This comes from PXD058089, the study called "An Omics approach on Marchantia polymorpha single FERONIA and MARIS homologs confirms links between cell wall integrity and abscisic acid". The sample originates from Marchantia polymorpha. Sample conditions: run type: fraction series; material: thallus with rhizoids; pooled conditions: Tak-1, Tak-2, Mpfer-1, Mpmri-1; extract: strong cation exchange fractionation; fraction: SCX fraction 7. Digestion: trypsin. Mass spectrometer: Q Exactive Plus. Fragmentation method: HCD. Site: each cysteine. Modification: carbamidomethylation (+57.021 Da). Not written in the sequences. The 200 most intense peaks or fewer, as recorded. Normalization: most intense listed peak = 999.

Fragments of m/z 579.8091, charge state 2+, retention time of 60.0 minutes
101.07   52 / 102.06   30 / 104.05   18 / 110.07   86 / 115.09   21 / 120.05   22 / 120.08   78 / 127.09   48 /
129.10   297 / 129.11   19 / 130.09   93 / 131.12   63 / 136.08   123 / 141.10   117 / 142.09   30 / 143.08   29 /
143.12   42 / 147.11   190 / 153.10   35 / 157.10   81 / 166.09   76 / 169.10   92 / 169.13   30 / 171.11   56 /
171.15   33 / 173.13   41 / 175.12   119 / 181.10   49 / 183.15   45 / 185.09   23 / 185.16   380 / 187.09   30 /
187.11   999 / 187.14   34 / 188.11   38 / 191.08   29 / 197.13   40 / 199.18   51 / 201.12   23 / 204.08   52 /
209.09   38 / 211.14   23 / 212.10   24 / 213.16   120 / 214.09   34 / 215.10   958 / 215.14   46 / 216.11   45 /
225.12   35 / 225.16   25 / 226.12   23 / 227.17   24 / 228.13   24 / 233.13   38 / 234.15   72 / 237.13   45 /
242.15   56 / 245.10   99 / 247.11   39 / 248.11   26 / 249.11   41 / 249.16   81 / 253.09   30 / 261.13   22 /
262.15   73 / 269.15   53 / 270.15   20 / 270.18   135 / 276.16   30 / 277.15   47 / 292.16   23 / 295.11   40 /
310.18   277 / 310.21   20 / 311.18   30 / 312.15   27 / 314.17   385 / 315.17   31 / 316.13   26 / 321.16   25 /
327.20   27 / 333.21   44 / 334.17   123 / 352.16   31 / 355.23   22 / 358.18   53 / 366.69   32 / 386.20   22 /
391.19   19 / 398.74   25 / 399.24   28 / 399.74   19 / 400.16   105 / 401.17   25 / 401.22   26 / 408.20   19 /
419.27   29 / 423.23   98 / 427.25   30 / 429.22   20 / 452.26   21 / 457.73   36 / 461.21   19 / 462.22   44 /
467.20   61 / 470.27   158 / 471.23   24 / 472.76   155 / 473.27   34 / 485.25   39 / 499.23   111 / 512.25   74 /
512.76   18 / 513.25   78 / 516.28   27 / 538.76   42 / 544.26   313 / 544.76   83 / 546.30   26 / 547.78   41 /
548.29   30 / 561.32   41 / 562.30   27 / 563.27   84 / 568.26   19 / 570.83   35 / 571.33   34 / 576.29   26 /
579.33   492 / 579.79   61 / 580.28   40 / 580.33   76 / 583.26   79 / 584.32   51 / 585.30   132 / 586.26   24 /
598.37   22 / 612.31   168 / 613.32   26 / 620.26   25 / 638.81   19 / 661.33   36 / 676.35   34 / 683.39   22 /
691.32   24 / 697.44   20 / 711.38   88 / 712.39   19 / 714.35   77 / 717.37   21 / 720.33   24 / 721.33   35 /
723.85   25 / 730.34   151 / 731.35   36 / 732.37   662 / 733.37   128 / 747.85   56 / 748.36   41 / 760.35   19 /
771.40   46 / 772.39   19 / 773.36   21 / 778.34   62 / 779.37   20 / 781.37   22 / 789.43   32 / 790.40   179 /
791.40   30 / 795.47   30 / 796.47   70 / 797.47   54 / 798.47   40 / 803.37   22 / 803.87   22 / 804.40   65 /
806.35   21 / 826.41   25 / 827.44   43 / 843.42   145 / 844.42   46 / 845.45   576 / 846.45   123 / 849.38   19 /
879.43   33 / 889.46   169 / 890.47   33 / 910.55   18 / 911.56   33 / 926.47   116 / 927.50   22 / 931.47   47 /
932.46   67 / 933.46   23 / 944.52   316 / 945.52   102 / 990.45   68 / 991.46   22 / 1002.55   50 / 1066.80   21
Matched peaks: {"147.11": "y1", "234.15": "y2", "333.21": "y3", "470.27": "y4", "585.30": "y5", "732.37": "y6", "366.69": "y6 2+", "845.45": "y7", "423.23": "y7 2+", "944.52": "y8", "472.76": "y8 2+", "215.10": "b2", "314.17": "b3", "427.25": "b4", "826.41": "b7", "129.10": "y1-H2O", "130.09": "y1-NH3", "452.26": "y4-H2O", "714.35": "y6-H2O", "827.44": "y7-H2O", "927.50": "y8-NH3", "187.11": "a2", "185.16": "int VI-CO", "213.16": "int VI", "237.13": "int HV", "253.09": "int DH", "352.16": "int DHV", "400.16": "int FDH", "499.23": "int FDHV", "513.25": "int IFDH", "110.07": "H immonium", "120.08": "F immonium", "188.11": "a2 isotope", "216.11": "b2 isotope", "315.17": "b3 isotope", "401.17": "int FDH isotope", "473.27": "y8 2+ isotope", "733.37": "y6 isotope", "846.45": "y7 isotope", "945.52": "y8 isotope"}
Leading candidate: DVVIFDHVSK
Confidence in the match: firm, 99%
Modifications: none
Calculated mass: 1157.6081 Da
Error: -3.8 ppm
Intensity explained: 46%
Bond coverage: 8 of 9
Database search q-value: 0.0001
Protein match: anthranilate synthase (AXG93_3337s1100, A0A176W3N5)
Species: Marchantia polymorpha
Neutral mass: 1157.604 Da
Probable co-eluting peptide: APM(+15.99)LFASDYK (2+, m/z 579.78): b2 169.10, y2 310.18, b3 316.13, b4 429.22, b5 576.29, y6 730.34, y7 843.42, b8 849.38, y8 990.45